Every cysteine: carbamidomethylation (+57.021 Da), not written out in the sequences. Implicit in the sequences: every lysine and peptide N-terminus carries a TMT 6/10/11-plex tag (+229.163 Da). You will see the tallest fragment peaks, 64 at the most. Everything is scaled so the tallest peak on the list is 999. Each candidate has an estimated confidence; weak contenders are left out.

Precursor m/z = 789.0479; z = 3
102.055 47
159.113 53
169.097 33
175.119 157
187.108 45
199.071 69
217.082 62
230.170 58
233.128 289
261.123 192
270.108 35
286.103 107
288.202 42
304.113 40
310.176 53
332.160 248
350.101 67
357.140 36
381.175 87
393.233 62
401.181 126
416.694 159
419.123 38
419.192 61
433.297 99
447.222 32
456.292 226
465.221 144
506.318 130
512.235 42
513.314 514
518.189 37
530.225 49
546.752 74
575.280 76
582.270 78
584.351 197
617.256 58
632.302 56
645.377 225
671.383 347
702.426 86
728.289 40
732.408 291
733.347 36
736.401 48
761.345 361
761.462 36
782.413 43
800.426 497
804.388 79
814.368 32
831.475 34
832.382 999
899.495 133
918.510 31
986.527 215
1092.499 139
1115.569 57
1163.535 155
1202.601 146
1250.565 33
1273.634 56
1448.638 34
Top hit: GCQGEAPYASESVESAGPALR, probability 0.99
Modifications: only the fixed ones
Theoretical neutral mass: 2364.1219 Da
Mass error: -0.0 ppm
Matched intensity: 73%
Residues the ladder does not order: G1-C2, P7-Y8, P18-A19
What each peak is: 102.055 -> imm(E); 159.113 -> int. SV-28; 169.097 -> int. AP; 175.119 -> y1; 187.108 -> int. SV; 199.071 -> int. SE-18; 217.082 -> int. SE; 230.170 -> cleaved tag; 233.128 -> int. PY-28; 261.123 -> int. PY; 286.103 -> int. SES-18; 288.202 -> y2; 304.113 -> int. SES; 332.160 -> int. APY; 419.192 -> int. PYAS; 447.222 -> b2; 456.292 -> y4; 513.314 -> y5; 575.280 -> b3; 584.351 -> y6; 632.302 -> b4; 671.383 -> y7; 733.347 -> a5; 761.345 -> b5; 782.413 -> y8-18; 800.426 -> y8; 804.388 -> a6; 814.368 -> b6-18; 832.382 -> b6; 899.495 -> y9; 986.527 -> y10; 1092.499 -> b8; 1115.569 -> y11; 1163.535 -> b9; 1202.601 -> y12; 1250.565 -> b10; 1273.634 -> y13; 1448.638 -> b12-18

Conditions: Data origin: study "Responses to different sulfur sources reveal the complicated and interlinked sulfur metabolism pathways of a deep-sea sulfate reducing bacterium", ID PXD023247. Sample from Oceanidesulfovibrio marinus. Sample details: run type: fraction series; strain: CS1; material: cells. Protein digestion was performed with trypsin. Mass spectrometer: Q Exactive Plus. Fragmentation method: HCD.